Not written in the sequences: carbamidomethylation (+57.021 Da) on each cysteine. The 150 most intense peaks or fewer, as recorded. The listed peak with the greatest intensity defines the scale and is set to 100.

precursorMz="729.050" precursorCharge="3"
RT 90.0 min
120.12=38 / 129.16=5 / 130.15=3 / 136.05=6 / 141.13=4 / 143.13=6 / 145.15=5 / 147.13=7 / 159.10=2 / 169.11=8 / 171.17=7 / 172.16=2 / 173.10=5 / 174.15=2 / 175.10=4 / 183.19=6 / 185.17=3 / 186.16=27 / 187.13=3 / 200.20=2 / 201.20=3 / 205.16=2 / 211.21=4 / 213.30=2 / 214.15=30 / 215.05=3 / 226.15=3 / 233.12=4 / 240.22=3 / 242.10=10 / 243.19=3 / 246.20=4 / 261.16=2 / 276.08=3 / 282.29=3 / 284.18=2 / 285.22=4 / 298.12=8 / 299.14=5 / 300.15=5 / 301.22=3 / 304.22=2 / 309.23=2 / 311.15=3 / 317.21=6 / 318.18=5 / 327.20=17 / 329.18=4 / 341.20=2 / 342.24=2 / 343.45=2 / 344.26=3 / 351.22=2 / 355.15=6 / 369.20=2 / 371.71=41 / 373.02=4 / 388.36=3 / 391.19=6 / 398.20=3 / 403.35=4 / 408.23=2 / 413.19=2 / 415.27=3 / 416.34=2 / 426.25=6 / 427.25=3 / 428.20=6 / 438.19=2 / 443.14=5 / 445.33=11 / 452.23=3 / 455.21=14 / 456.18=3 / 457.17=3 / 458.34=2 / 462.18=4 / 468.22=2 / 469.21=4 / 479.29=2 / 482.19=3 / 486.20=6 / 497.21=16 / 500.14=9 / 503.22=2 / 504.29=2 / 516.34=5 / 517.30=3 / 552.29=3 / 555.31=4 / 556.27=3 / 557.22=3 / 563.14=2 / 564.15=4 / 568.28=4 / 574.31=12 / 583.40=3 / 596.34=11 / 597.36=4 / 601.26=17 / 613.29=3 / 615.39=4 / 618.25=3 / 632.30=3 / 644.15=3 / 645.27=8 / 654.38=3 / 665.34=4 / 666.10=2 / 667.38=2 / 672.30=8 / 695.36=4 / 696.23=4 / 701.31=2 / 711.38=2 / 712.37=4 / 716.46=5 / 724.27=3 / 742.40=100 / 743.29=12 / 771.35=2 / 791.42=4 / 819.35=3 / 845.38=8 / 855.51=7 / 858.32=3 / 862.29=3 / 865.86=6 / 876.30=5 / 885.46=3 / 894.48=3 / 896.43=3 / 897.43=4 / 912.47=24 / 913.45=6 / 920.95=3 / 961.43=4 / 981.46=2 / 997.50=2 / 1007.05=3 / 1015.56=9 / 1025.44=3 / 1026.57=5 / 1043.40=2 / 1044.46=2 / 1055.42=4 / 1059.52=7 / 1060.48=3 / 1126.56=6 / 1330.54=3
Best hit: NVLQPIGW(diox)DAFGLPAEGAAVK
Certainty: moderate, 80%
Other candidates: something else [very low, 20%]
Observed mass: 2184.128 Da
Peak labels: 147.13 = y1; 246.20 = y2; 317.21 = y3; 445.33 = y5; 574.31 = y6; 645.27 = y7; 742.40 = y8; 371.71 = y8^2; 855.51 = y9; 912.47 = y10; 1059.52 = y11; 214.15 = b2; 327.20 = b3; 455.21 = b4; 552.29 = b5; 665.34 = b6; 1055.42 = b9; 1126.56 = b10; 1330.54 = b12; 309.23 = b3-18; 186.16 = a2; 120.12 = imm. F; 456.18 = b4 M+1; 743.29 = y8 M+1; 913.45 = y10 M+1; 1060.48 = y11 M+1

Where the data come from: Sample source (organism): Salmonella phage SPN3US. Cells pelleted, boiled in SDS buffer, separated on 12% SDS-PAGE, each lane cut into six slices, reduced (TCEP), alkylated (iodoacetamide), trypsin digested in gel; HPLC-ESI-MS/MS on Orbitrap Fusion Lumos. Recorded for this sample: material: cells; medium: M9CA medium with glucose. The protein sample was treated with trypsin for digestion. MS/MS acquired on Orbitrap Fusion Lumos. Fragment tolerance: 0.5 m/z.